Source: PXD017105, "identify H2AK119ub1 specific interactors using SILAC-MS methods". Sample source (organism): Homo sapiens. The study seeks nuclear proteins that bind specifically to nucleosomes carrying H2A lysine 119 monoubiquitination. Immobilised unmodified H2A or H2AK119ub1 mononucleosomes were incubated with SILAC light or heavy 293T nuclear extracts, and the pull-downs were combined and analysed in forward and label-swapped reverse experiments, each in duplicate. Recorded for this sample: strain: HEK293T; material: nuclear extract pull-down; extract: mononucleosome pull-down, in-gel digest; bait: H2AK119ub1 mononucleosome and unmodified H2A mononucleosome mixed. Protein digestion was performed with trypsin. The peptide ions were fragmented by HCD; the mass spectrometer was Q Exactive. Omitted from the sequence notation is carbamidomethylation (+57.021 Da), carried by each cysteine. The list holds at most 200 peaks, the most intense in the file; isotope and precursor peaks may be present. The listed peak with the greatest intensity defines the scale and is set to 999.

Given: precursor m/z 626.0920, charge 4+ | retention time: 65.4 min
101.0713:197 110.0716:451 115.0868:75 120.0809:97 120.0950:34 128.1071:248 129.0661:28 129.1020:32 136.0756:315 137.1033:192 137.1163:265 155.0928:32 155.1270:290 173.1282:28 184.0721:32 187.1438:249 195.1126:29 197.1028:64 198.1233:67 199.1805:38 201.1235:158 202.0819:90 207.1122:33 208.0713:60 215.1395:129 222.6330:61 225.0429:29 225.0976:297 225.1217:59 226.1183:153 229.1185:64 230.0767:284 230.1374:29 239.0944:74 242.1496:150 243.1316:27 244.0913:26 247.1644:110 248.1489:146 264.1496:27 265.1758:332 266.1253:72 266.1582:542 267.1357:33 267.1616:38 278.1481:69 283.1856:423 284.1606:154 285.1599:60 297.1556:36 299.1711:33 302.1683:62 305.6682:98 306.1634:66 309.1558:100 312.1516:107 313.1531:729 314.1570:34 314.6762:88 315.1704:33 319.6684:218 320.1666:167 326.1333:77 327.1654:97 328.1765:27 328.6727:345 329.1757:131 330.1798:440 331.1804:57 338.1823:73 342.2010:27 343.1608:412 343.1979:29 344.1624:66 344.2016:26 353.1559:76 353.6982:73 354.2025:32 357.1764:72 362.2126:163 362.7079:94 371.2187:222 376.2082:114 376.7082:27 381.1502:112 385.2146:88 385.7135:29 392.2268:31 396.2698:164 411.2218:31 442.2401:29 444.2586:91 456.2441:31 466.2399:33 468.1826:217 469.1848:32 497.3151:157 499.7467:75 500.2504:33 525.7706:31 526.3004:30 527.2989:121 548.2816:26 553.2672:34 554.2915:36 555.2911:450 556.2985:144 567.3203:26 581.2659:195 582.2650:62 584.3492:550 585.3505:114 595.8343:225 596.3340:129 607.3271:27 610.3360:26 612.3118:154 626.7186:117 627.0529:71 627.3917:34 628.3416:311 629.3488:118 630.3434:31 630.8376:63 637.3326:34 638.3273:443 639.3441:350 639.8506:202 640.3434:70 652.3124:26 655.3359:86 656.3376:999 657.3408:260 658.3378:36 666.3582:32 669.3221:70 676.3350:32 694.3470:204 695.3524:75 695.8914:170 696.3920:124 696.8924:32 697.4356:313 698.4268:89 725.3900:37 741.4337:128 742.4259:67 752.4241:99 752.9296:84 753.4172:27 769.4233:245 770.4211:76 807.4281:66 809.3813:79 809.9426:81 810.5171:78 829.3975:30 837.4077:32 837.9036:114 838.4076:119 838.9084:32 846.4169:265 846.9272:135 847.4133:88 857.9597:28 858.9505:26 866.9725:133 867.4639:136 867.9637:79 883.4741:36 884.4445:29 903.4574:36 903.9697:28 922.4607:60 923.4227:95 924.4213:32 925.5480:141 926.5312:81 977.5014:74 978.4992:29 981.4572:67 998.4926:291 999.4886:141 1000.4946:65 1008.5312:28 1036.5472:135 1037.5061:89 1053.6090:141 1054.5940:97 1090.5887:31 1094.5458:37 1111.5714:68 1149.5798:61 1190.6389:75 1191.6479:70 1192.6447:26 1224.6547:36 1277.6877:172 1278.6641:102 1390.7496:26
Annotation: y1 155.13, y2 283.19, y3 396.27, y4 497.32, y5 584.35, y6 697.44, y7 810.52, y8 925.55, y9 1053.61, y9++ 527.30, y10++ 595.83, y11 1277.69, y11++ 639.34, y12++ 695.89, y13++ 752.42, y14++ 809.94, y15++ 866.97, b2 330.18, b4 555.29, b4++ 278.15, b5 656.34, b5++ 328.67, b6 769.42, b6++ 385.21, b7 883.47, b7++ 442.24, b8 998.49, b8++ 499.75, b9 1111.57, b10 1224.65, b14++ 846.42, y1-H2O 137.12, y2-H2O 265.18, y2-NH3 266.16, y5-NH3 567.32, y5-NH3++ 284.16, y11-H2O++ 630.34, y11-NH3++ 630.84, y15-H2O++ 857.96, b2-NH3 313.15, b5-H2O 638.33, b5-H2O++ 319.67, b6-H2O++ 376.21, b8-NH3 981.46, b9-NH3 1094.55, b14-H2O++ 837.41, b14-NH3++ 837.90, a5 628.34, int(IS-CO) 173.13, int(TL-CO) 187.14, int(SH-CO) 197.10, int(PQ-CO) 198.12, int(IS) 201.12, int(ND-CO) 202.08, int(TL) 215.14, int(SH) 225.10, int(PQ) 226.12, int(DL) 229.12, int(ND) 230.08, int(IQ) 242.15, int(QD) 244.09, int(HQ) 266.13, int(LST) 302.17, int(PQT-H2O) 309.16, int(PQT) 327.17, int(ISH) 338.18, int(DLI) 342.20, int(LND) 343.16, int(QTL) 343.20, int(SHQ) 353.16, int(QDI) 357.18, int(HQD) 381.15, int(R[Label:13C(6)15N(4)]PQ) 392.23, int(LNDL) 456.24, int(ISHQ) 466.24, int(SHQD) 468.18, int(PQTLN) 554.29, int(PQTLND) 669.32, Q immonium 101.07, H immonium 110.07, Y immonium 136.08, y2-NH3 isotope 267.16, b2-NH3 isotope 314.16, b5-H2O++ isotope 320.17, b5++ isotope 329.18, b2 isotope 331.18, int(LND) isotope 344.16, b6-H2O++ isotope 376.71, b6++ isotope 385.71, int(SHQD) isotope 469.18, b8++ isotope 500.25, b4 isotope 556.30, y5 isotope 585.35, y10++ isotope 596.33, a5 isotope 629.35, y11++ isotope 639.85, b5 isotope 657.34, y12++ isotope 696.39, y12++ 2nd isotope 696.89, y13++ isotope 752.93, b6 isotope 770.42, b14-NH3++ isotope 838.41, b14-NH3++ 2nd isotope 838.91, b8 isotope 999.49, b8 2nd isotope 1000.49
Suggested sequence: YR[Label:13C(6)15N(4)]PQTLNDLISHQDILSTIQK[Label:13C(6)15N(2)] (99%)
PTMs: a heavy SILAC label on R2 and a heavy SILAC label on K21
Theoretical neutral mass: 2500.3405 Da
Mass error: -0.6 ppm
Cleavages seen: 18 of 20
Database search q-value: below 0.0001
From protein: Replication factor C subunit 5 (RFC5, P40937)
Organism: Homo sapiens
Precursor neutral mass: 2500.339 Da
Residues the ladder does not order: Y1-R2, P3-Q4